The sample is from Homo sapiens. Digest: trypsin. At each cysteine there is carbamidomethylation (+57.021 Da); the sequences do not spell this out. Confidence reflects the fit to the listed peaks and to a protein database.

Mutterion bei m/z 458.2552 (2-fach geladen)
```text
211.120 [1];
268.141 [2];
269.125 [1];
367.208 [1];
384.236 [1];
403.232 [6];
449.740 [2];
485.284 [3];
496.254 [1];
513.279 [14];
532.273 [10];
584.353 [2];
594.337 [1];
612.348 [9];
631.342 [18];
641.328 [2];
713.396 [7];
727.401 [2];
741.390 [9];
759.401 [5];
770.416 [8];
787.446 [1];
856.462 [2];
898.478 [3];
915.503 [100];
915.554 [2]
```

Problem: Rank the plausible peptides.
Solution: QRVEQQK
Estimated confidence: 99%

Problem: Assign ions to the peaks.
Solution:
- b2-NH3, 268.14
- b3-NH3, 367.21
- b3, 384.24
- y3, 403.23
- p-NH3++, 449.74
- a4, 485.28
- b4-NH3, 496.25
- b4, 513.28
- y4, 532.27
- y5, 631.34
- y6-NH3, 770.42
- y6, 787.45
- p, 915.50